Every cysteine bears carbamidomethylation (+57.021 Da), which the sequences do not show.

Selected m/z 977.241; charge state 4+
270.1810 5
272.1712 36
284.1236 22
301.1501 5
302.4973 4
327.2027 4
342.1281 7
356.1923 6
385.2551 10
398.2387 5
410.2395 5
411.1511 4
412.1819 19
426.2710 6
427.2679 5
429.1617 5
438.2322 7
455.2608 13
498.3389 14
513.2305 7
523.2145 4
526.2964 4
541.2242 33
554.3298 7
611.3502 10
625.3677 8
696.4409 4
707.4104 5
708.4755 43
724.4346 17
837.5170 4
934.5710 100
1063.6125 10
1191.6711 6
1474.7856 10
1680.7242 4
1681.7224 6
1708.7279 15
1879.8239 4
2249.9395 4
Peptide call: VVAQGVGIPEDSIFTMADRGECVPGEQEPEPILIPR
Confidence in the match: 90%
Also possible: -
Mods: only the fixed ones
Chemical formula: C170H273N45O56S2
Monoisotopic mass: 3904.9339 Da
Explained intensity: 84%
Bond coverage: 15 of 35
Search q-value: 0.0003
Protein match: Protein AMBP (AMBP, P02760)
Protein positions: 167-202
Neutral mass: 3904.935 Da
Fragment ions: {"272.1712": "y2", "385.2551": "y3", "498.3389": "y4", "708.4755": "y6", "837.5170": "y7", "934.5710": "y8", "1063.6125": "y9", "1191.6711": "y10", "1474.7856": "y13", "270.1810": "b3", "398.2387": "b4", "455.2608": "b5", "554.3298": "b6", "611.3502": "b7", "724.4346": "b8", "438.2322": "b5-NH3", "707.4104": "b8-NH3", "427.2679": "a5", "696.4409": "a8", "284.1236": "int. PGE", "327.2027": "int. GVGI", "342.1281": "int. PED", "356.1923": "int. VAQG", "412.1819": "int. PGEQ", "429.1617": "int. PEDS", "541.2242": "int. PGEQE"}

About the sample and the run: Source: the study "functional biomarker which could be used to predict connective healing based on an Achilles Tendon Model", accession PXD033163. The material is from Homo sapiens. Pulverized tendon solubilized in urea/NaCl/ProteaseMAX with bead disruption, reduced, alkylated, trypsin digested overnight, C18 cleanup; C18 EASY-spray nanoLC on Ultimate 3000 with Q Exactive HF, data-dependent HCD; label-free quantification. Conditions of this sample: material: Achilles tendon biopsy; clinical group: acute Achilles tendon rupture; method: C18 nanoLC, Q Exactive HF, data-dependent HCD. Proteolytic enzyme: trypsin. MS2 fragmentation method: HCD.